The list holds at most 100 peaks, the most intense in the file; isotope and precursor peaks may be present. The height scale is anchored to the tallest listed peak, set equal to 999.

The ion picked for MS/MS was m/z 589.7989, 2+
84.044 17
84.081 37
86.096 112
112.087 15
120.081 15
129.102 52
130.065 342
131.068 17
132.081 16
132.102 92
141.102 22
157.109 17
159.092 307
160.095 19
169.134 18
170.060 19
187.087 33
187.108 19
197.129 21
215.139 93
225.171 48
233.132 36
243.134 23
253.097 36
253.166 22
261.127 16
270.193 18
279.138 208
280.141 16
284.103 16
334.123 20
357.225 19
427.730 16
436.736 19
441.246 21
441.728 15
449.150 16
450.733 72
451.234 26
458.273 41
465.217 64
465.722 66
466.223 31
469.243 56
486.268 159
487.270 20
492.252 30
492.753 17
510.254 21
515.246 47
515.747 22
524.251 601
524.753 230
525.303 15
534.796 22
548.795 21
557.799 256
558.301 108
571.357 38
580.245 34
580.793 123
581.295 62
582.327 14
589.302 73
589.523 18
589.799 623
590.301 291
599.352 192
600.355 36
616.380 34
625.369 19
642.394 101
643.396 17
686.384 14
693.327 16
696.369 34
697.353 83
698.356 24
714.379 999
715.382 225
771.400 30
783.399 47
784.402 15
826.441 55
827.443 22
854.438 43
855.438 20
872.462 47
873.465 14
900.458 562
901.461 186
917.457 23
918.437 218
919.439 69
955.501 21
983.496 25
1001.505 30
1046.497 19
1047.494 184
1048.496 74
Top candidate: RLSELDWM[Oxidation]L (prob. 0.99)
Elemental formula: C52H83N13O16S
Explained intensity: 78%
Species: Homo sapiens
Order not fixed by the main ion series: R1-L2
Peaks accounted for:
132.10 y1 +L
279.14 y2 +M[Oxidation]
465.22 y3 +W
580.25 y4 +D
693.33 y5 +L
270.19 b2 +RL
357.23 b3 +S
486.27 b4 +E
599.35 b5 +L
714.38 b6 +D
900.46 b7 +W
450.73 b7++
1047.49 b8 +M[Oxidation]
524.25 b8++
215.14 y2-CH4SO
261.13 y2-H2O
253.17 b2-NH3
469.24 b4-NH3
582.33 b5-NH3
696.37 b6-H2O
697.35 b6-NH3
441.73 b7-H2O++
983.50 b8-CH4SO
515.25 b8-H2O++
458.27 a4
571.36 a5
686.38 a6
872.46 a7
557.80 prec-CH4SO++
580.79 prec-H2O++
589.80 prec++
243.13 internal-EL
334.12 internal-WM[Oxidation]
449.15 internal-DWM[Oxidation]
84.04 E-H2O immonium
86.10 L/I immonium
112.09 R-NH3 immonium
159.09 W immonium
160.10 W immonium M+1
280.14 y2 M+1
451.23 b7++ M+1
466.22 y3 M+1
487.27 b4 M+1
515.75 b8-H2O++ M+1
524.75 b8++ M+1
558.30 prec-CH4SO++ M+1
581.30 prec-H2O++ M+1
590.30 prec++ M+1
600.36 b5 M+1
698.36 b6-NH3 M+1
715.38 b6 M+1
873.47 a7 M+1
901.46 b7 M+1
1048.50 b8 M+1

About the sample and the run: In terms of species, the sample is from Homo sapiens. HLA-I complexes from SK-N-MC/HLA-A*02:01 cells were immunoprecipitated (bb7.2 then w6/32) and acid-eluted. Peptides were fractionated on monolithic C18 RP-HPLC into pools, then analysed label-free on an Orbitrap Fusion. Sample details: run type: fraction series; strain: SK-N-MC expressing HLA-A*02:01; material: cells; health: Ewing sarcoma; treatment: interferon gamma; dose: 100 IU/mL; time: 24 h; extract: HLA class I peptides (bb7.2 immunoprecipitation); fraction: 10. Which protease was used? None; the peptides were measured undigested. Tandem mass spectra were obtained on Orbitrap Fusion by means of HCD fragmentation.